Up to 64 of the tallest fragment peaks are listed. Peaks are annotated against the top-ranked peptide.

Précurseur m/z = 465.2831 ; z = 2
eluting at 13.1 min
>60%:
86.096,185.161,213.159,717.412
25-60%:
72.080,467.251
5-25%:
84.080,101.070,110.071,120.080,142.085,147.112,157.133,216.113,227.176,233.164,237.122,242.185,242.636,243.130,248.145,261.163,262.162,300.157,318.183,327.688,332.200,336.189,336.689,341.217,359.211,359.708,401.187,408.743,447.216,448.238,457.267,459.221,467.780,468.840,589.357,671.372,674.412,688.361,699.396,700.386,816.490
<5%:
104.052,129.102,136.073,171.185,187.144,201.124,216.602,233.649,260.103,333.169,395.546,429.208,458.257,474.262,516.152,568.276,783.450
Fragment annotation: 147.11 = y(1) +K; 589.36 = y(5); 717.41 = y(6) +Q; 359.21 = y(6)++; 816.49 = y(7) +V; 408.74 = y(7)++; 213.16 = b(2) +LV; 341.22 = b(3) +Q; 783.45 = b(7); 129.10 = y(1)-H2O; 242.19 = y(2)-H2O; 699.40 = y(6)-H2O; 700.39 = y(6)-NH3; 185.16 = a(2); 227.18 = internal-LI; 72.08 = immonium V; 84.08 = immonium K-NH3; 86.10 = immonium L/I; 101.07 = immonium Q
Candidate peptides:
1. LVQSELIK (fairly high, 95%)
Chemical formula: C42H76N10O13; Theoretical neutral mass: 928.5593 Da; Protein match: Signal recognition particle protein (ffh, G4T224); Residues: 77-84; Organism: Methylotuvimicrobium alcaliphilum; Precursor neutral mass: 928.552 Da; Order not shown by the fragments: S4-I7

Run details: Sample: Methylotuvimicrobium alcaliphilum 20Z. Conditions of this sample: material: cells; medium: Pi medium with methane. Cleaved with trypsin. Instrument: 6550 iFunnel Q-TOF LC/MS.